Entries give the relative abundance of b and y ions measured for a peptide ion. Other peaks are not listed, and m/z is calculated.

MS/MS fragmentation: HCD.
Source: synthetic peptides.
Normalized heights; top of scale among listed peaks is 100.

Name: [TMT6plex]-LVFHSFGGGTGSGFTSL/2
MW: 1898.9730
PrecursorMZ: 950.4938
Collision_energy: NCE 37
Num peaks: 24
110.071 15 imm. H
132.102 4 y1
219.134 18 y2
320.182 9 y3
343.254 55 b1
442.323 79 b2
537.800 34 b8^2
566.311 45 b9^2
589.391 100 b3
616.835 25 b10^2
645.346 35 b11^2
688.862 26 b12^2
717.372 52 b13^2
726.450 87 b4
779.370 20 y16^2
813.482 61 b5
960.550 21 b6
1017.572 21 b7
1074.593 17 b8
1131.615 13 b9
1232.662 7 b10
1289.684 7 b11
1376.716 4 b12
1433.737 8 b13

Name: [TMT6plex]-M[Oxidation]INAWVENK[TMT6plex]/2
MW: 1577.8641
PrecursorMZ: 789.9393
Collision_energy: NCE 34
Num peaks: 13
376.276 69 y1
377.206 58 b1
490.319 100 y2
604.333 19 b3
619.361 94 y3
675.370 25 b4
718.430 80 y4
861.449 12 b5
904.509 48 y5
960.517 9 b6
975.546 27 y6
1089.589 36 y7
1202.673 15 y8

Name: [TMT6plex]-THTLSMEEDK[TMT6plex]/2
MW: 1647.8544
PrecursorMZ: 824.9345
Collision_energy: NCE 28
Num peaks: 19
331.218 34 b1
376.276 100 y1
468.277 23 b2
491.303 19 y2
569.324 25 b3
620.345 18 y3
659.829 14 y9^2
682.409 22 b4
749.388 11 y4
769.441 14 b5
880.428 12 y5
900.481 6 b6
967.460 34 y6
1029.524 10 b7
1080.544 19 y7
1158.566 10 b8
1181.592 14 y8
1273.593 36 b9
1318.651 14 y9

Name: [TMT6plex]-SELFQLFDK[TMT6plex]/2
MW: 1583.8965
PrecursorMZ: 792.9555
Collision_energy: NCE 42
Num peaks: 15
317.202 38 b1
376.276 64 y1
446.245 100 b2
491.303 12 y2
559.329 47 b3
638.371 12 y3
706.397 26 b4
751.455 7 y4
834.456 23 b5
879.514 2 y5
947.540 5 b6
1026.582 3 y6
1094.608 1 b7
1139.666 1 y7
1209.635 2 b8